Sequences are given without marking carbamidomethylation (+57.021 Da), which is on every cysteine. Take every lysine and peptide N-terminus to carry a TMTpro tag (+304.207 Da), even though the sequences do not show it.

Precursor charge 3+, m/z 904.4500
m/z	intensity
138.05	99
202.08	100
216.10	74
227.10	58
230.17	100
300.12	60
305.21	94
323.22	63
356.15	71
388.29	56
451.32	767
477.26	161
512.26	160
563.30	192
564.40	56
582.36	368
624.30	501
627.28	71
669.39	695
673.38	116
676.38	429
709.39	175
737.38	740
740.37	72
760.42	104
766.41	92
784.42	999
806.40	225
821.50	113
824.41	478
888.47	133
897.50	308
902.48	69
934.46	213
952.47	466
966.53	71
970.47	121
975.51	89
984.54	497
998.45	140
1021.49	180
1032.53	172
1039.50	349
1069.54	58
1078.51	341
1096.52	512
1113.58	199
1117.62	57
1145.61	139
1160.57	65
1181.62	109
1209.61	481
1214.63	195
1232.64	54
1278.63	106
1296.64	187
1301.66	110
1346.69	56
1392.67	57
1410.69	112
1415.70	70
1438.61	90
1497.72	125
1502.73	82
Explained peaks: y1+ +K 451.32, y2+ +M 582.36, y3+ +S 669.39, y4+ +D 784.42, y5+ +L 897.50, y6+ +S 984.54, y7+ +E 1113.58, y8+ +T 1214.63, y9+ +S 1301.66, y10+ +N 1415.70, y11+ +S 1502.73, b2+ +GD 477.26, b3+ +M(ox) 624.30, b4+ +I 737.38, b5+ +S 824.41, b6+ +Q 952.47, b7+ +S 1039.50, b8+ +G 1096.52, b9+ +L 1209.61, b10+ +S 1296.64, b11+ +N 1410.69, b12+ +S 1497.72, y4-H2O+ 766.41, y6-H2O+ 966.53, b4-CH4SO+ 673.38, b5-CH4SO+ 760.42, b5-H2O+ 806.40, b6-CH4SO+ 888.47, b6-H2O+ 934.46, b7-CH4SO+ 975.51, b7-H2O+ 1021.49, b8-CH4SO+ 1032.53, b8-H2O+ 1078.51, b9-CH4SO+ 1145.61, b10-CH4SO+ 1232.64, b10-H2O+ 1278.63, b11-CH4SO+ 1346.69, b11-H2O+ 1392.67, a4+ 709.39, a9+ 1181.62, int. SN 202.08, int. SQ 216.10, cleaved tag 305.21
Candidate sequences:
- GDM(ox)ISQSGLSNSTESLDSMK, probability 0.99
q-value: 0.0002 | Neutral mass: 2710.328 Da | Residues the ladder does not order: G1-D2

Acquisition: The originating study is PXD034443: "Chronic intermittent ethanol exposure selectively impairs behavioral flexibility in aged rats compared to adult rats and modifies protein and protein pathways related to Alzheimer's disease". The biological material was derived from Rattus norvegicus. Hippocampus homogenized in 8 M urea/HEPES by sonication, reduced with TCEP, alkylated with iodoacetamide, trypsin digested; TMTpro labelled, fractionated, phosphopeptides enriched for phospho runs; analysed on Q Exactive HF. Enzyme used for proteolysis: trypsin. MS/MS acquired on Q Exactive HF.